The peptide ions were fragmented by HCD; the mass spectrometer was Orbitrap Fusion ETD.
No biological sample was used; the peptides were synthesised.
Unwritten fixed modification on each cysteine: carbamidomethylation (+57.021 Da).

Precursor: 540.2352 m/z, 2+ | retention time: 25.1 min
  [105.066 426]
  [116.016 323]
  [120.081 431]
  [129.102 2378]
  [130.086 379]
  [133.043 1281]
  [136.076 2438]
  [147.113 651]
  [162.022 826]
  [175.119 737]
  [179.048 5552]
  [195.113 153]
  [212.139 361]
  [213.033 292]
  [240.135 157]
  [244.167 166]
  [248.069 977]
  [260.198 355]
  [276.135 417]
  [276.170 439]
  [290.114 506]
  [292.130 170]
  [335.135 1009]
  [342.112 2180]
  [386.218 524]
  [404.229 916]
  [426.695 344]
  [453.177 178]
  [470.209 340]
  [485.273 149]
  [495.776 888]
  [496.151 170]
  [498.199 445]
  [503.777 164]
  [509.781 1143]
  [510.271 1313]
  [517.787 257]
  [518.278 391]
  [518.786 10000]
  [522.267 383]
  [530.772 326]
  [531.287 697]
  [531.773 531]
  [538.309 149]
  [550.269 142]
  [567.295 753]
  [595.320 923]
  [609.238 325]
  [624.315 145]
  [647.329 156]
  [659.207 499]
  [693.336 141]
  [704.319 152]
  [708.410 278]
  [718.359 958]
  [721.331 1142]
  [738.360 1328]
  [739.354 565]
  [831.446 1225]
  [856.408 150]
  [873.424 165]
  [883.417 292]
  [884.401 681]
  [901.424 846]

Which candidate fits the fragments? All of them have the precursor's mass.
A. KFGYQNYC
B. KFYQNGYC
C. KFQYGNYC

Selected: C, KFQYGNYC. Matched b and y ions stand at 6 for A, 6 for B and 8 for C.

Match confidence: confident, 99%
Assignments: 120.08 [immonium F] | 133.04 [immonium C(cam)] | 136.08 [immonium Y] | 179.05 [y1] | 276.17 [b2] | 335.14 [int YGN] | 342.11 [y2] | 386.22 [b3-H2O] | 404.23 [b3] | 496.15 [y4-NH3] | 498.20 [int YGNY] | 550.27 [b4-NH3] | 567.30 [b4] | 624.32 [b5] | 659.21 [y5-NH3] | 721.33 [b6-NH3] | 738.36 [b6] | 739.35 [b6 M+1] | 873.42 [a7] | 883.42 [b7-H2O] | 884.40 [b7-NH3] | 901.42 [b7]